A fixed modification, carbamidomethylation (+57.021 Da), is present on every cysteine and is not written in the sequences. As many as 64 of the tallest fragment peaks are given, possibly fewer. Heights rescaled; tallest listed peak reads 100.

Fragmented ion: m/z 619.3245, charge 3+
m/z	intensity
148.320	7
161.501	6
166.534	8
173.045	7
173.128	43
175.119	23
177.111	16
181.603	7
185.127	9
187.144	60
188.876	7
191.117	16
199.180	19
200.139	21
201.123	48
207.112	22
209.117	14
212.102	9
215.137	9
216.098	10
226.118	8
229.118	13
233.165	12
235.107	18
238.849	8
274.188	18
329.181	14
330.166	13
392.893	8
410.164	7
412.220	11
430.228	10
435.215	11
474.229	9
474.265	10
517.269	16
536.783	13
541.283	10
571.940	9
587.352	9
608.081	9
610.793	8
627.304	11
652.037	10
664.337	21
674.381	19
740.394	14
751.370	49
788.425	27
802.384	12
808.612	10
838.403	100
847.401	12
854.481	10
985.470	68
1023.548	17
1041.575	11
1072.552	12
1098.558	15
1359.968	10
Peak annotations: 838.403 is y_7, 985.470 is y_8, 187.144 is internal-TL-CO, 751.370 is y_6, 201.123 is b_2, 173.128 is a_2, 175.119 is y_1, 207.112 is internal-FS-CO, 664.337 is y_5, 235.107 is internal-FS, 274.188 is y_2, 517.269 is y_4, 1098.558 is y_9, 740.394 is b_8-H2O, 329.181 is b_3, 229.118 is internal-EV, 627.304 is b_7-H2O, 216.098 is internal-QS, 215.137 is internal-TL
Candidates, best first:
1. SLQSGATLLFSSFNEVR | 99%
Calculated monoisotopic mass: 1854.9476 Da; Error: +2.2 ppm; Share of listed intensity explained: 55%; Bonds covered: 10 of 16; Observed mass: 1854.952 Da

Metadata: Sampled organism(s): Drosophila melanogaster. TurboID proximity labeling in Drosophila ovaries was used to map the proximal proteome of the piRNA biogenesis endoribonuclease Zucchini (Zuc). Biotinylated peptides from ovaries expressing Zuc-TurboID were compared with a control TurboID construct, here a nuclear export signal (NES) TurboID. Conditions of this sample: material: ovary; extract: streptavidin-enriched biotinylated peptides. Proteins were digested with trypsin. Mass spectrometer: Orbitrap Eclipse. Fragmentation method: HCD.